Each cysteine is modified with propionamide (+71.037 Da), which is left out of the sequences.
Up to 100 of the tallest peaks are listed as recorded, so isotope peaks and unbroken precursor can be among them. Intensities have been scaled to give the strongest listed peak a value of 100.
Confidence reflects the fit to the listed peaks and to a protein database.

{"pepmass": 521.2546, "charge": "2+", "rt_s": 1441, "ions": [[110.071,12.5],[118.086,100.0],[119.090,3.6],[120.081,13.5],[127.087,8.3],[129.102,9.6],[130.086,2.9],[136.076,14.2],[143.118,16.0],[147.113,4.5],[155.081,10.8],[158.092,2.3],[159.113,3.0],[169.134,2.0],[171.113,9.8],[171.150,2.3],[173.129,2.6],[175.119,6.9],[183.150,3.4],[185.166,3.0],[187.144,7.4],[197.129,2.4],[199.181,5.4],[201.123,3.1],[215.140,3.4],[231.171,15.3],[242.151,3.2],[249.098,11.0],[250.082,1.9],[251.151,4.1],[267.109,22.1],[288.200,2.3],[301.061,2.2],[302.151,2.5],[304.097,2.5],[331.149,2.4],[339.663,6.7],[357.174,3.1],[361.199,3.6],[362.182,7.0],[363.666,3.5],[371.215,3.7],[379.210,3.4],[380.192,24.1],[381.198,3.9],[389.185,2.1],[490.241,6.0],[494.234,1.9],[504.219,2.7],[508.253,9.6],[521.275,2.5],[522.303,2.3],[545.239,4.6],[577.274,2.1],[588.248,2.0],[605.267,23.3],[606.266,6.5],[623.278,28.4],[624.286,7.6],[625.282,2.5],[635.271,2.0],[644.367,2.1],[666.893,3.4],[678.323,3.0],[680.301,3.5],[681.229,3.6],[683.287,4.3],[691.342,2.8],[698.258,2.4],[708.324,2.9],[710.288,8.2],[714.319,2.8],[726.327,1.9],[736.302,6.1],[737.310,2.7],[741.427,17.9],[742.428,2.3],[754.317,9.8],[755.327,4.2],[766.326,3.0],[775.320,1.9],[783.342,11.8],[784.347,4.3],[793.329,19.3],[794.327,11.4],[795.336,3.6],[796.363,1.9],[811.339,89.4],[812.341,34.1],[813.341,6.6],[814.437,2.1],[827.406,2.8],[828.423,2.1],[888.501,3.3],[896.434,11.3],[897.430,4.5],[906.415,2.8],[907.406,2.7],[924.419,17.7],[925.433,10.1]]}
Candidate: EHLQDMGLV (confident, 99%)
Chemical formula: C44H72N12O15S; Precursor error: -1.4 ppm; Explained intensity: 70%; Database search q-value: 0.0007; Termini: one end was not made by the enzyme; Residues the ladder does not order: E1-H2
Assignments: 110.071 is Imm-H, 118.086 is y1, 119.090 is y1 isotope, 143.118 is internal-GL-CO, 171.113 is internal-GL, 231.171 is y2, 242.151 is internal-LQ, 249.098 is b2-H2O, 251.151 is internal-HL, 267.109 is b2, 302.151 is internal-MGL, 304.097 is internal-DMG, 357.174 is internal-LQD, 362.182 is b3-H2O, 379.210 is internal-HLQ, 380.192 is b3, 381.198 is b3 isotope, 490.241 is b4-H2O, 494.234 is internal-HLQD, 508.253 is b4, 605.267 is b5-H2O, 606.266 is b5-H2O isotope, 623.278 is b5, 624.286 is b5 isotope, 726.327 is a6, 736.302 is b6-H2O, 737.310 is b6-H2O isotope, 754.317 is b6, 755.327 is b6 isotope, 783.342 is a7, 784.347 is a7 isotope, 793.329 is b7-H2O, 794.327 is b7-H2O isotope, 795.336 is b7-H2O 2nd isotope, 811.339 is b7, 812.341 is b7 isotope, 813.341 is b7 2nd isotope, 896.434 is a8, 897.430 is a8 isotope, 906.415 is b8-H2O, 907.406 is b8-NH3, 924.419 is b8

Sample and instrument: Digestion of the proteins employed trypsin. Note that the data were acquired on Orbitrap Exploris 240 with HCD fragmentation.